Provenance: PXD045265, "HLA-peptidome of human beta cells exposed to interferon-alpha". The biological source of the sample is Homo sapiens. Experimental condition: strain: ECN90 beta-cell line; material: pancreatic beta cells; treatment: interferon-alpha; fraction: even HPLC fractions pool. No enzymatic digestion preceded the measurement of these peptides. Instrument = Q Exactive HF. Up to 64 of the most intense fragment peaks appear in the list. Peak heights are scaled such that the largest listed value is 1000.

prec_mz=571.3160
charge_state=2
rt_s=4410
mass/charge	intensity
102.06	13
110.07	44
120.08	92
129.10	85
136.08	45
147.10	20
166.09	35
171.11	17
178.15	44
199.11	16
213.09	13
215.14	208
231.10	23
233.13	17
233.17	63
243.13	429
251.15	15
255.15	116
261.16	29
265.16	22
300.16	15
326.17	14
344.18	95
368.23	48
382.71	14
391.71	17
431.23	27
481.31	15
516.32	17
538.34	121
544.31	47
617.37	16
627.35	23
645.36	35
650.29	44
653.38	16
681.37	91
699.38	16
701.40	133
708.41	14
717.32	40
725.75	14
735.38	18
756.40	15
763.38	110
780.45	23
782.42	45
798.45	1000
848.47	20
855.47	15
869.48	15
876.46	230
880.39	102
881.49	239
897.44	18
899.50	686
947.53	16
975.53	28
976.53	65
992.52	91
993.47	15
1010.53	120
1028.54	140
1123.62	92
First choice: IETPYGLLHV - 99%
PTMs: none; Elemental formula: C54H84N12O15; Precursor mass error: -0.4 ppm; Matched intensity: 70%; Organism: Homo sapiens; Observed mass: 1140.617 Da
Fragment annotation: y7+ 798.45, y8+ 899.50, b2+ 243.13, y8-H2O+ 881.49, a2+ 215.14, y9+ 1028.54, y6+ 701.40, y5+ 538.34, y9-H2O+ 1010.53, y2+ 255.15, b3+ 344.18, int. PYGLLH 681.37, y3+ 368.23, int. PYGLL 544.31, Y immonium 136.08, H immonium 110.07, int. PYGL 431.23, int. ET 231.10, int. GL 171.11, int. TP 199.11, y4+ 481.31, int. LH 251.15, b8-H2O+ 869.48, b7-H2O+ 756.40, b3-H2O+ 326.17, int. ET-H2O 213.09, E immonium 102.06